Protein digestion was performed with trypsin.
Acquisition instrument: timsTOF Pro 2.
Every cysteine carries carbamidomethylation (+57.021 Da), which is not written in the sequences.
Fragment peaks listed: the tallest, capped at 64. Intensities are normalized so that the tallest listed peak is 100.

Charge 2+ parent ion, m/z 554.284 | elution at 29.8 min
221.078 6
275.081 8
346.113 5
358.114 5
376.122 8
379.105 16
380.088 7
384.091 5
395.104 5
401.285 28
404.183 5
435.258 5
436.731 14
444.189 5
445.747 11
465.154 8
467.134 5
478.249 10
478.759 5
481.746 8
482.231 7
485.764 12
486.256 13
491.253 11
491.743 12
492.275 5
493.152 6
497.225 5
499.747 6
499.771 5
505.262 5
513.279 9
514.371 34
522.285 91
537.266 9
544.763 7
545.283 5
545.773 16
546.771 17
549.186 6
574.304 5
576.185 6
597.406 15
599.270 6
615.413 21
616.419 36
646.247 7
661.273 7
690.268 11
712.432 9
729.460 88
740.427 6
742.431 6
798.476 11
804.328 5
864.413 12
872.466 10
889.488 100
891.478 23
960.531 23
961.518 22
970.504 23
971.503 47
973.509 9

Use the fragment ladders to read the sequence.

The neutral mass is 1106.553 Da for the 2+ precursor at m/z 554.284.

y-ion series, C-terminus onward, starting at 19.018 (water plus a proton):
y? 401.285: +382.267 = residues not identified by this step
y? 514.371: +113.086 = L/I
y? 615.413: +101.042 = T
y? 729.460: +114.047 = N
y? 889.488: +160.028 = C(+57.02)
y? 960.531: +71.043 = A
Taking the last y ion from MH+ leaves 147.03 = M(+15.99)

The b series is read from the N-terminus and starts from a proton (1.007):
b? 379.105: +378.098 = residues not identified by this step
b? 493.152: +114.047 = N

Together the steps give M[Oxidation]ACNTL[382.267 Da], with each open stretch written as its mass. Mass does not tell L from I, so L stands for either.

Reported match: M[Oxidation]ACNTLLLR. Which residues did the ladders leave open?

382.267 = LLR (calculated 382.269)
Its calculated mass is 1106.558 Da, and the precursor gives 1106.553.

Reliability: confident
Explained peaks:
889.49,y7
522.29,parent-CH4SO(2+)
729.46,y6
514.37,y4
401.29,y3
960.53,y8
615.41,y5
545.77,parent-NH3(2+)
379.11,b3
597.41,y5-H2O
436.73,y7-NH3(2+)
872.47,y7-NH3
712.43,y6-NH3
275.08,int. CN
465.15,a4
493.15,b4
576.19,b5-H2O
545.28,parent-H2O(2+)